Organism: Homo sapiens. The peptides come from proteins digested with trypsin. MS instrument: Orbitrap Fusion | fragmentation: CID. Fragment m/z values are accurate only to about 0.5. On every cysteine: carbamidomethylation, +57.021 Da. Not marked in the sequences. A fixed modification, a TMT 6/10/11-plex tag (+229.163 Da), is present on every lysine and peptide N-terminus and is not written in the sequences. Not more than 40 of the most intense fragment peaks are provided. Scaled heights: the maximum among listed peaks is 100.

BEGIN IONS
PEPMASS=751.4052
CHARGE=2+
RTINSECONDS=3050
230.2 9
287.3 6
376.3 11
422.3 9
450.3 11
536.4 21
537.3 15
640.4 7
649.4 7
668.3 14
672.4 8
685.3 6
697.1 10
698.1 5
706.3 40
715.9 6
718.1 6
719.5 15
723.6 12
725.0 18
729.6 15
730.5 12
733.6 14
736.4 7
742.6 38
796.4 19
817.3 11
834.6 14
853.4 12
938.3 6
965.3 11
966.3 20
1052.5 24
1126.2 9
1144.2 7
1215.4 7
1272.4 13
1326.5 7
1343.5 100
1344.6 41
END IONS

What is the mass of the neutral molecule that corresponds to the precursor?
1500.796 Da, where the mass equals 2 times (m/z − 1.00728).

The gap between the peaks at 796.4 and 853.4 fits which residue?
The interval measures 57.0 and matches glycine (G), residue mass 57.0.

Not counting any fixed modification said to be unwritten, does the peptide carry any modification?
Modifications to report: none.

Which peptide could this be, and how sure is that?
GYSMQGLCK (strong)

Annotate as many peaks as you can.
| m/z | ion |
|---|---|
| 287.3 | b1 |
| 376.3 | y1 |
| 422.3 | a2 |
| 450.3 | b2 |
| 536.4 | y2 |
| 640.4 | a4 |
| 649.4 | y3 |
| 668.3 | b4 |
| 706.3 | y4 |
| 742.6 | precursor-H2O^2 |
| 796.4 | b5 |
| 817.3 | y5-NH3 |
| 834.6 | y5 |
| 853.4 | b6 |
| 965.3 | y6 |
| 966.3 | b7 |
| 1052.5 | y7 |

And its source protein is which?
Solute carrier family 25 member 3 (SLC25A3, Q00325), residues 129 to 137.